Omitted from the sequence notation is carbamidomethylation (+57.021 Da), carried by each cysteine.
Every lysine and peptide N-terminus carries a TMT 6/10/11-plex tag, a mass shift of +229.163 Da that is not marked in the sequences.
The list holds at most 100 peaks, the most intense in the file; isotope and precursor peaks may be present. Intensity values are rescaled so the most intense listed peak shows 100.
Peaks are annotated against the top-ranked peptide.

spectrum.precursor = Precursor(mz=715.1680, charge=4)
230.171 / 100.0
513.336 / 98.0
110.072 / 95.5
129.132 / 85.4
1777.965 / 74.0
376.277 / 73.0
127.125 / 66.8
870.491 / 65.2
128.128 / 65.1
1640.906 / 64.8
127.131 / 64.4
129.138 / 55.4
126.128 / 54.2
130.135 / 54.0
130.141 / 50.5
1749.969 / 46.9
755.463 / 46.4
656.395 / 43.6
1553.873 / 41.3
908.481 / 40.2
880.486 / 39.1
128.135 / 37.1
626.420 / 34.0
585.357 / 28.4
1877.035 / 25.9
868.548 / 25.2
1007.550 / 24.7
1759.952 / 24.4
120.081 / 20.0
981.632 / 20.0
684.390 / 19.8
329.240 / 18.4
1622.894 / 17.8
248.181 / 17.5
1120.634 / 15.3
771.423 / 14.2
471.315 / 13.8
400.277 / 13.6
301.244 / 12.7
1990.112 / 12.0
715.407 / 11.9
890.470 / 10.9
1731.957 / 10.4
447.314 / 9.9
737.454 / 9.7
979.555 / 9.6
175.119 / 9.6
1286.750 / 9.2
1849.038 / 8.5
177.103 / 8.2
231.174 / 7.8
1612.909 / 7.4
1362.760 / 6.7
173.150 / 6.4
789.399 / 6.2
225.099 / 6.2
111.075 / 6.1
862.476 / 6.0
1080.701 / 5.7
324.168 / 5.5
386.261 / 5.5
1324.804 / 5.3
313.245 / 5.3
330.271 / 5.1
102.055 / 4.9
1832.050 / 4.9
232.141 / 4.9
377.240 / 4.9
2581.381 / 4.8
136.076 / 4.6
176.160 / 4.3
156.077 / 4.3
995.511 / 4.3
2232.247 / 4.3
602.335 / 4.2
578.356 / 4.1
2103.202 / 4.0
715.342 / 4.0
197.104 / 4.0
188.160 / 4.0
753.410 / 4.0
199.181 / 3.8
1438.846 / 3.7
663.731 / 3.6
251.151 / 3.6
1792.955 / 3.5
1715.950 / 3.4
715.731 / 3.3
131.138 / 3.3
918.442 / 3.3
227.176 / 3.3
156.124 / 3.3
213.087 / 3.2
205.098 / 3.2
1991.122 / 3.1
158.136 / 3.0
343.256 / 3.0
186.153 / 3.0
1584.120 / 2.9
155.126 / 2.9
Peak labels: 376.277 y1 +K | 513.336 y2 +H | 626.420 y3 +L | 868.548 y5 +IE | 981.632 y6 +L | 1080.701 y7 +V | 329.240 b1 +V | 400.277 b2 +A | 471.315 b3 +A | 585.357 b4 +N | 656.395 b5 +A | 755.463 b6 +V | 870.491 b7 +D | 1324.804 b9 +PK | 1438.846 b10 +N | 1553.873 b11 +D | 1640.906 b12 +S | 1777.965 b13 +H | 1877.035 b14 +V | 1990.112 b15 +L | 2103.202 b16 +I | 2232.247 b17 +E | 737.454 b6-H2O | 1622.894 b12-H2O | 1759.952 b13-H2O | 880.486 b13-H2O^2 | 301.244 a1 | 1612.909 a12 | 1749.969 a13 | 1849.038 a14 | 197.104 internal SH-CO | 199.181 internal LI-CO | 213.087 internal DP | 225.099 internal SH | 227.176 internal LI | 251.151 internal LH | 324.168 internal SHV | 684.390 internal DPKN | 771.423 internal PKNDS | 908.481 internal PKNDSH | 102.055 Imm-E | 110.072 Imm-H | 230.171 whole tag | 126.128 reporter ion | 127.125 reporter ion | 127.131 reporter ion | 128.128 reporter ion | 128.135 reporter ion | 129.132 reporter ion | 129.138 reporter ion | 130.135 reporter ion | 130.141 reporter ion | 131.138 reporter ion | 111.075 Imm-H M+1 | 231.174 whole tag M+1 | 1991.122 b15 M+1
Plausible peptides: {"VAANAVDPKNDSHVLIELHK": "99%"}
Modified residues: only the fixed ones | Theoretical neutral mass: 2856.6430 Da | Bond coverage: 18 of 19 | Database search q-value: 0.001 | Taxon: Homo sapiens

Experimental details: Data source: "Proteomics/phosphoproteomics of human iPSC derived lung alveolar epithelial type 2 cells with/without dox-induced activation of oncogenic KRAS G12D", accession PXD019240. The sample was obtained from Homo sapiens. Recorded for this sample: strain: iPSC line with NKX2-1 GFP and SFTPC tdTomato reporters; material: iPSC-derived alveolar epithelial type 2 cells; genotype: doxycycline-inducible KRAS G12D in AAVS1; extract: whole proteome; tmt mix: doxycycline vs vehicle. Enzyme used for proteolysis: trypsin. Mass spectrometer: Q Exactive HF-X. Fragments with a clear isotope pattern were recalculated as singly charged ions.